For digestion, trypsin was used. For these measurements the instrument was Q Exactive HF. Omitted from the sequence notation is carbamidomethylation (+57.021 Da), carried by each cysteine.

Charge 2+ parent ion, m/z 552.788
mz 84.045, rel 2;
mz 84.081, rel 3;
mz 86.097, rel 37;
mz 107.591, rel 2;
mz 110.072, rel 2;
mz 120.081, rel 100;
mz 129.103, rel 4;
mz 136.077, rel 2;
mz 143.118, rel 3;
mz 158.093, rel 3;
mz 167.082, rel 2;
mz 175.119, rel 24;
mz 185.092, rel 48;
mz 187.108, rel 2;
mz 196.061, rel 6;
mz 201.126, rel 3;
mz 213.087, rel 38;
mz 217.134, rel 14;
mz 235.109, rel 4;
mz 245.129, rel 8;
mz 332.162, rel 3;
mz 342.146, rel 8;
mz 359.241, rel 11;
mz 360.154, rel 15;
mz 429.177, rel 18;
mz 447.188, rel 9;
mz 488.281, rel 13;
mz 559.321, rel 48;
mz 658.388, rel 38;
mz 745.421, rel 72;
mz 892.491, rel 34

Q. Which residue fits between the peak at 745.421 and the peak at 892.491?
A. With a residue mass of 147.068, phenylalanine (F) matches the gap of 147.070.

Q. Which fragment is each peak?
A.
ion	m/z
immonium E-18	84.045
immonium L/I	86.097
immonium F	120.081
y1-17	158.093
y1	175.119
a2	185.092
int(SV)	187.108
b2	213.087
int(PF-28)	217.134
int(FS)	235.109
int(PF)	245.129
a3	332.162
b3-18	342.146
y3	359.241
b3	360.154
b4-18	429.177
b4	447.188
y4	488.281
y5	559.321
y6	658.388
y7	745.421
y8	892.491

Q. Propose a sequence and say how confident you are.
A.
  DPFSVAEALR | very strong

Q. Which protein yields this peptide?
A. non-specific serine/threonine protein kinase (MLI01_16210, A0A4Y4B522, Microbacterium maritypicum), residues 107 to 116 (not unique: other genes encoding it, 1).